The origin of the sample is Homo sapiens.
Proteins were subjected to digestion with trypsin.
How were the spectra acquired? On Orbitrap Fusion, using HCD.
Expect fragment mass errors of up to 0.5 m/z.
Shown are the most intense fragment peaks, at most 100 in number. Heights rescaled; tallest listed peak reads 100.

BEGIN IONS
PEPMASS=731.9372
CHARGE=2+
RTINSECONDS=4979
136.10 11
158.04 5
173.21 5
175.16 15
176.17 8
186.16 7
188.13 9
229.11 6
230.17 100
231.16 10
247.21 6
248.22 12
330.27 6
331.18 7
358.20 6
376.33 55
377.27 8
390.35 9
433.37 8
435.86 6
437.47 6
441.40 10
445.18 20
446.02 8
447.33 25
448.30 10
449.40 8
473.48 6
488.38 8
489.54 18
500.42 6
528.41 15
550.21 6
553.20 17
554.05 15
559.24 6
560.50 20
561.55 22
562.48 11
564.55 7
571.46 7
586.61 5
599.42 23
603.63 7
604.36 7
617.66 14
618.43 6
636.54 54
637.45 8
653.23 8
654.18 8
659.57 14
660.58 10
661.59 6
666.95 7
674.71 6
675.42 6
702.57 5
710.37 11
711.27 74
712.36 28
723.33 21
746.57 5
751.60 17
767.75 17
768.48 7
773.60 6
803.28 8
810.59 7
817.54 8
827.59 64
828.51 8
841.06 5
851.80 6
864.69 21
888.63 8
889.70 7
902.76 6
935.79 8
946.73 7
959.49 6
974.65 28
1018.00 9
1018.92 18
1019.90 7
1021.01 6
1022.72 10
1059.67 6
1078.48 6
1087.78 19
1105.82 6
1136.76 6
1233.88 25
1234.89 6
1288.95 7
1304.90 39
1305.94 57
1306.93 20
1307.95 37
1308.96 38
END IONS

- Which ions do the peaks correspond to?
  y1 = 376.33, y1 M+1 = 377.27, b2 = 441.40, y2 = 489.54, a3 = 500.42, b3 = 528.41, a4 = 571.46, b4 = 599.42, y3 = 636.54, y3 M+1 = 637.45, precursor-H2O++ = 723.33, y4 = 751.60, b6-NH3 = 810.59, b6 = 827.59, b6 M+1 = 828.51, y5 = 864.69, y6 = 935.79, b7 = 974.65, y7 = 1022.72, b8 = 1087.78, y8 = 1136.76

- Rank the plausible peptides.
  (tmt)-PNSALDFLK(tmt)
Estimated confidence: very high, 99%

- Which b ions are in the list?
  b2, b3, b4, b6, b7 and b8.

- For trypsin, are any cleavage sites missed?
  It has none.

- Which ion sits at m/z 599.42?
  Assignment for m/z 599.42: b4, i.e. the first 4 residues (PNSA), charge 1+.